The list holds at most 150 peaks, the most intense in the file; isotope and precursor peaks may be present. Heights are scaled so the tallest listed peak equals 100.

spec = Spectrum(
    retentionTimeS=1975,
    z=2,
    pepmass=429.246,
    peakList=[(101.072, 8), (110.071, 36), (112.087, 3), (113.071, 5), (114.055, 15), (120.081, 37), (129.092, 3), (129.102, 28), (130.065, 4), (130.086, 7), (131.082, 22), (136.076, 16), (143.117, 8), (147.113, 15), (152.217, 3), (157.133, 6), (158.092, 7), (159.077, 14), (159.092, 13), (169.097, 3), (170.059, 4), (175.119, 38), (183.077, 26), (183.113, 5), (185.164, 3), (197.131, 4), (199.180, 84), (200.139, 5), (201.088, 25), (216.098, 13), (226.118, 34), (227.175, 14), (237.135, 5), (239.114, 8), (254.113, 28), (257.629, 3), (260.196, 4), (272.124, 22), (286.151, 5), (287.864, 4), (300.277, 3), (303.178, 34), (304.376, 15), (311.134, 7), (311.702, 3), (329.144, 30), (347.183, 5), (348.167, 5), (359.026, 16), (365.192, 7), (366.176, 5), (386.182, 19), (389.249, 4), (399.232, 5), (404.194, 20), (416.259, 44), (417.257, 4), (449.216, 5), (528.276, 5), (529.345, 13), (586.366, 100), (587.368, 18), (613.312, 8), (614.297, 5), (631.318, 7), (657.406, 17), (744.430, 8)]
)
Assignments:
112.087,imm(R-NH3)
114.055,b1
131.082,int SA-CO
158.092,y1-NH3
159.077,int SA
175.119,y1
183.077,b2-H2O
199.180,int LL-CO
201.088,b2
216.098,int SAG
227.175,int LL
254.113,b3-H2O
272.124,b3
286.151,y3-NH3
303.178,y3
311.134,b4-H2O
329.144,b4
399.232,y4-NH3
416.259,y4
529.345,y5
586.366,y6
587.368,y6 13C
657.406,y7
744.430,y8
Peptide candidates:
* (ac)-ASAGLLAGR (99%)
Modifications: acetylation on the N-terminus; Formula: C36H64N12O12; Calculated monoisotopic mass: 856.4767 Da; Bond coverage: 7 of 8; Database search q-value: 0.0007; Protein match: Ceramide glucosyltransferase (PCOR1329_LOCUS47934, A0ABN9UFV7); Protein positions: 2-10; Measured neutral mass: 856.477 Da; Order not fixed by the main ion series: A7-G8

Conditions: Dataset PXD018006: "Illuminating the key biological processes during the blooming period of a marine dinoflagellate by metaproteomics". The material is from Prorocentrum donghaiense. Conditions of this sample: material: cells (field phytoplankton); setting: coastal sea, dinoflagellate bloom area; extract: tryptic peptides, high-pH reversed-phase fraction. The protein sample was treated with trypsin for digestion. Mass spectrometer Q Exactive HF, fragmentation HCD.